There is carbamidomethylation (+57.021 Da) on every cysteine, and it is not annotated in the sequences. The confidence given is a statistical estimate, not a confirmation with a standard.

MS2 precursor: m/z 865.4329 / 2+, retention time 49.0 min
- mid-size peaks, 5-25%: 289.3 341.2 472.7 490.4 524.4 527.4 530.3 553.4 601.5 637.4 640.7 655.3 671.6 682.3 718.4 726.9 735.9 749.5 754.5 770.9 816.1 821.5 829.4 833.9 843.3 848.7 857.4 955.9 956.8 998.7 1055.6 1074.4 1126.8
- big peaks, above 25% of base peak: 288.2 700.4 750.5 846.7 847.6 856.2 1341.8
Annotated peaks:
mz,ion
341.2,y3
527.4,y5
655.3,y6
998.7,y9
1341.8,y12
671.6,y12²⁺
735.9,y13²⁺
816.1,y14²⁺
637.4,y6-H2O
750.5,y7-H2O
843.3,b7-H2O
856.2,precursor-H2O²⁺
Likeliest peptide: VCEPFVETIQSVHGK
Assignment confidence: 99%
Modifications: only the fixed ones
Formula: C76H120N20O24S
Intensity explained: 39%
Source protein: Protein ARG5,6, mitochondrial (ARG5,6, Q01217)
Residues: 619-633
Taxon: Saccharomyces cerevisiae
Order not shown by the fragments: P4-V6, E7-I9, S11-V12, H13-K15

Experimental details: Organism(s): Saccharomyces cerevisiae. Alpha-factor G1 arrest, one synchronized cycle with stable isotope amino acid pulse labelling of new proteins, separation of mother and daughter cells, protein fractionation into up to 24 fractions, LC-MS/MS on LTQ Orbitrap. Conditions of this sample: material: mother cells; treatment: alpha-factor synchronization; time: one cell cycle after G1 release; fraction: fraction 9. Proteins were cut into peptides with trypsin. Measurements were performed with LTQ Orbitrap as the instrument. Fragments were measured at unit resolution, so match them within 0.5 m/z.